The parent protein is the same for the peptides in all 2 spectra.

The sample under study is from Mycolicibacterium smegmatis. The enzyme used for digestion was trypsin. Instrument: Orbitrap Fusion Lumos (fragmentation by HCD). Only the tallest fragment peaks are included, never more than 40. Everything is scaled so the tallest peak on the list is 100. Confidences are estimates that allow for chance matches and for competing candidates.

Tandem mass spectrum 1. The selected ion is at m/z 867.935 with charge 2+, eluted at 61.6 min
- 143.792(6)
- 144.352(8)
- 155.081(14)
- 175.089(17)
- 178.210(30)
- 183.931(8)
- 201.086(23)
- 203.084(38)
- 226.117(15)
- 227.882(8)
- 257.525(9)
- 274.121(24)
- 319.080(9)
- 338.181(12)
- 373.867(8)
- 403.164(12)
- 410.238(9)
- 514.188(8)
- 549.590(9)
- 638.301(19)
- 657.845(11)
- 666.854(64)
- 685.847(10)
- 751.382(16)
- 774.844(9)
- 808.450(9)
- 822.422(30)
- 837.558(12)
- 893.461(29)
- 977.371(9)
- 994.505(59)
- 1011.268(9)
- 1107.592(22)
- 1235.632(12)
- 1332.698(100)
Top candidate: AMAEPGALTAALNWYR - 99%
Fragment annotation: 155.081 (PG internal), 175.089 (a2), 201.086 (AE internal), 203.084 (b2), 226.117 (PGA internal), 274.121 (b3), 338.181 (y2), 403.164 (b4), 638.301 (y4), 657.845 (y12-H2O^2), 666.854 (y12^2), 751.382 (y5), 822.422 (y6), 893.461 (y7), 994.505 (y8), 1107.592 (y9), 1332.698 (y12)

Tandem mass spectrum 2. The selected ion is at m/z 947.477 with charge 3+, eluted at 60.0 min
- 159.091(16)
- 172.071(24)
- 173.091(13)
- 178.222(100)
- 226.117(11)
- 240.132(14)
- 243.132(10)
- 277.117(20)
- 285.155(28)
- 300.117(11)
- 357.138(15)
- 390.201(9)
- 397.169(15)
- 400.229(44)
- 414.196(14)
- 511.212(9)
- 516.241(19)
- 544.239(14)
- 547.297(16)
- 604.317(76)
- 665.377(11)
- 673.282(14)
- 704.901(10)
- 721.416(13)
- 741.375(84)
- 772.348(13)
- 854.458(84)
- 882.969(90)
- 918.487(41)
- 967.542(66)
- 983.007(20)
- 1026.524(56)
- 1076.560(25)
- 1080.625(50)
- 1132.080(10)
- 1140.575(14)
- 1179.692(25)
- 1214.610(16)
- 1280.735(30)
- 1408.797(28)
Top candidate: GNLEFEVSEAGPSDGATVILLHGFPQR - 99%
Fragment annotation: 172.071 (b2), 173.091 (AT internal), 226.117 (PQ internal), 243.132 (LE internal), 277.117 (EF internal), 285.155 (b3), 300.117 (PSD internal), 357.138 (GPSD internal), 390.201 (LEF internal), 397.169 (b4-NH3), 400.229 (y3), 414.196 (b4), 544.239 (b5-NH3), 547.297 (y4), 604.317 (y5), 673.282 (b6-NH3), 704.901 (y13^2), 741.375 (y6), 772.348 (b7-NH3), 854.458 (y7), 882.969 (y17^2), 918.487 (y18^2), 967.542 (y8), 983.007 (y19^2), 1026.524 (y20^2), 1080.625 (y9), 1140.575 (y22^2), 1179.692 (y10), 1280.735 (y11), 1408.797 (y13)

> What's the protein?
Hydrolase, alpha/beta fold family protein (MSMEG_3287, A0QXG0).

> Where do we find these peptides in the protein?
GNLEFEVSEAGPSDGATVILLHGFPQR (7-33), AMAEPGALTAALNWYR (188-203).

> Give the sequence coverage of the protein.
The coverage comes to 43 of 287 residues, or 15%.